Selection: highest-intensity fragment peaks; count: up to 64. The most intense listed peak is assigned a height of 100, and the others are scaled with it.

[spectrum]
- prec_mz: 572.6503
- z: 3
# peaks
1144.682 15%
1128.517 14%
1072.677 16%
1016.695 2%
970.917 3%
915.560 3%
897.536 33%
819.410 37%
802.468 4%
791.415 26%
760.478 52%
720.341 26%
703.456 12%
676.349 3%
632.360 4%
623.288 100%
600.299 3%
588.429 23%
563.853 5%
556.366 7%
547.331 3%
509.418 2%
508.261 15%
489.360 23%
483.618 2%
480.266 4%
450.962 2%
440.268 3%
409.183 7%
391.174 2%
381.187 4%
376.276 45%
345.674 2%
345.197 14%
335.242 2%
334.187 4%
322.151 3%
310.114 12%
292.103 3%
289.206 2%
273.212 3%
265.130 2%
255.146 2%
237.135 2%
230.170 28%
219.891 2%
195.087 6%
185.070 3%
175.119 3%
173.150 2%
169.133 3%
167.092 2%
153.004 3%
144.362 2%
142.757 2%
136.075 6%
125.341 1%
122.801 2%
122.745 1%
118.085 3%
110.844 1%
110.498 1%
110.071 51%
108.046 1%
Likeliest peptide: [+229.1629]-DYDPVHGDVIK[+229.1629] (firm)
PTMs: a TMT 6/10/11-plex tag on the N-terminus and a TMT 6/10/11-plex tag on K11
Cleavages seen: 10 of 10
Order not shown by the fragments: none
Peak labels: [(376.276, "y1"), (489.360, "y2"), (588.429, "y3"), (703.456, "y4"), (760.478, "y5"), (897.536, "y6"), (547.331, "y8^2"), (345.197, "b1"), (508.261, "b2"), (623.288, "b3"), (720.341, "b4"), (819.410, "b5"), (1128.517, "b8"), (440.268, "y6-H2O^2"), (480.266, "a2"), (791.415, "a5"), (167.092, "internal-HG-CO"), (195.087, "internal-HG"), (237.135, "internal-VH"), (310.114, "internal-HGD"), (334.187, "internal-PVH"), (409.183, "internal-VHGD"), (110.071, "immonium H"), (136.075, "immonium Y"), (230.170, "cleaved tag")]

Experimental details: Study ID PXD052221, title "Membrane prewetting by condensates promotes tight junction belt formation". The biological material was derived from Canis lupus familiaris. Conditions of this sample: strain: MDCK-II. enzyme=trypsin. Instrument of acquisition: Orbitrap Fusion Lumos.